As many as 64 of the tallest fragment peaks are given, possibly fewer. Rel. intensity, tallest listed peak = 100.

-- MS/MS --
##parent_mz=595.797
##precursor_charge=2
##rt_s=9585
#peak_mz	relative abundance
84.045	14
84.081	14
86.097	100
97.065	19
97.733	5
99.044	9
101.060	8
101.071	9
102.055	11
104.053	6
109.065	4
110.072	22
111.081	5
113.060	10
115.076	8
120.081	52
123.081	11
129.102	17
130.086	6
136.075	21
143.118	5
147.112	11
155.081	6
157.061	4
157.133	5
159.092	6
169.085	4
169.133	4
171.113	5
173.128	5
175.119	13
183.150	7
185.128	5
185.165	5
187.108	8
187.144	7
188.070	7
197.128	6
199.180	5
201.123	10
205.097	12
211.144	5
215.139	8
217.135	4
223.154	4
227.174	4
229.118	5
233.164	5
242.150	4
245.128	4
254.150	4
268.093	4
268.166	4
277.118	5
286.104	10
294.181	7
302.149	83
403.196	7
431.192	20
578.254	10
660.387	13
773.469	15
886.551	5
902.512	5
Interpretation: FPGFEPLTPW
ID confidence: very likely
Runners-up: n/a
Bonds covered: 5 of 9; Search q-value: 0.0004; From protein: Interleukin enhancer-binding factor 2 (Ilf2, Q9CXY6); Location: 234-243; Organism: Mus musculus; Neutral mass: 1189.579 Da; Termini: one end was not made by the enzyme
Fragment assignments:
m/z 84.045: immonium E-H2O
m/z 86.097: immonium L/I
m/z 102.055: immonium E
m/z 120.081: immonium F
m/z 159.092: immonium W
m/z 205.097: y1
m/z 217.135: a2
m/z 245.128: b2
m/z 302.149: b3
m/z 403.196: y3
m/z 431.192: internal-PGFE
m/z 578.254: b5

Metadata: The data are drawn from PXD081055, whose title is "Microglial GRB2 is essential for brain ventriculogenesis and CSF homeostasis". The sample was sourced from Mus musculus. Sample conditions: material: whole brain; genotype: wild type (Grb2 fl/fl control). Enzymatic digestion was performed using trypsin. Acquired on Q Exactive Plus with HCD.